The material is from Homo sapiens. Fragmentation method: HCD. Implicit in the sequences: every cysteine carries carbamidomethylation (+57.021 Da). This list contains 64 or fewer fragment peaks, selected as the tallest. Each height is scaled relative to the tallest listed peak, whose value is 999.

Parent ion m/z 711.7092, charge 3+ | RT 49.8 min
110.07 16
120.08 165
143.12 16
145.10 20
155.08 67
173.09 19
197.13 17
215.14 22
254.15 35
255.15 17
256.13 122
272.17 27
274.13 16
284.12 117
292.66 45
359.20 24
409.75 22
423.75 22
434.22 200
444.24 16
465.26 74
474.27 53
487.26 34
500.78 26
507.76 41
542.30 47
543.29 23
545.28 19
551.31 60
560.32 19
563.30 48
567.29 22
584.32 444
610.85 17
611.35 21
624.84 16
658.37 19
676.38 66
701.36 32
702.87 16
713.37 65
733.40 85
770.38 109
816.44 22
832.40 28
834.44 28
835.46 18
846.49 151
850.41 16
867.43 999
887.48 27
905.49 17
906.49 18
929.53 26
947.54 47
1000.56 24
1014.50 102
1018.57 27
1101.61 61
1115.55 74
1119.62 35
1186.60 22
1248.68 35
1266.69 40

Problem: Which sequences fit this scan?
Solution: GPHSLALGLTATFPGEPGASPR
Chance of being right: 0.99

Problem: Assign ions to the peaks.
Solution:
y2 272.17
y3 359.20
y5 487.26
y6 584.32
y6++ 292.66
y8 770.38
y9 867.43
y9++ 434.22
y10 1014.50
y10++ 507.76
y11 1115.55
y12 1186.60
b2 155.08
b6 563.30
b7 676.38
b8 733.40
b9 846.49
b9++ 423.75
b10 947.54
b10++ 474.27
b11 1018.57
b12 1119.62
b12++ 560.32
b13 1266.69
y2-NH3 255.15
y6-NH3 567.29
y9-NH3 850.41
b3-H2O 274.13
b6-H2O 545.28
b7-H2O 658.37
b10-H2O 929.53
b10-H2O++ 465.26
b11-H2O 1000.56
b11-H2O++ 500.78
b12-H2O 1101.61
b12-H2O++ 551.31
b13-H2O 1248.68
b13-H2O++ 624.84
int(TA-CO) 145.10
int(TA) 173.09
int(LT-H2O) 197.13
int(LT) 215.14
int(ASP) 256.13
int(PGE) 284.12
Imm-H 110.07
Imm-F 120.08

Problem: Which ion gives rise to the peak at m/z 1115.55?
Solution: The peak at m/z 1115.55 is the ion y11, which here means the last 11 residues (TFPGEPGASPR), charge 1+.

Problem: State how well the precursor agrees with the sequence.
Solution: Referenced to the computed m/z of 711.7078, the error is +2.0 ppm.

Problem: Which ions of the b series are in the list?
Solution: b2, b6, b7, b8, b9, b10, b11, b12 and b13.